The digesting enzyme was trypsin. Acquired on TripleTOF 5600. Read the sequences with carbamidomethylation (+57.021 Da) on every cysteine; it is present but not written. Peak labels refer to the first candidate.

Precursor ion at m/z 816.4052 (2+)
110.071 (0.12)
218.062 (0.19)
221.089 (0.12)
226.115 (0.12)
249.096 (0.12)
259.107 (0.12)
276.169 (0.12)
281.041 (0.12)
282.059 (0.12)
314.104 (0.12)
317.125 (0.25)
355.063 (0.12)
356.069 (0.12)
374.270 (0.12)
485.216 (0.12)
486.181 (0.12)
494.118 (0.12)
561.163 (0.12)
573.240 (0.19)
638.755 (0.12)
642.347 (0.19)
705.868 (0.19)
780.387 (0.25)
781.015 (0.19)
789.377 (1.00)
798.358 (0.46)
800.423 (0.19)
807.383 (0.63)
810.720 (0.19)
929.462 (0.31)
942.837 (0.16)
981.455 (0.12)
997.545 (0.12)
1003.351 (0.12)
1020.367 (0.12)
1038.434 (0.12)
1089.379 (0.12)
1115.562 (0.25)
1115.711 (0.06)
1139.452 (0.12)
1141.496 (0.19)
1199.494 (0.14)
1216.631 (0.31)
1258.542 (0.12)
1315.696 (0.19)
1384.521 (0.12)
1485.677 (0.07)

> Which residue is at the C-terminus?
Lysine [K].

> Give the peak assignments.
110.071 -> Imm-H; 218.062 -> b2; 317.125 -> b3; 374.270 -> y3; 800.423 -> y7; 929.462 -> y8; 1115.562 -> y10; 1216.631 -> y11; 1258.542 -> b12; 1315.696 -> y12; 1485.677 -> b14

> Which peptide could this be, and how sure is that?
GCVVTSVESSHDVKK
Reliability: 99%
Lower-ranked matches: none in contention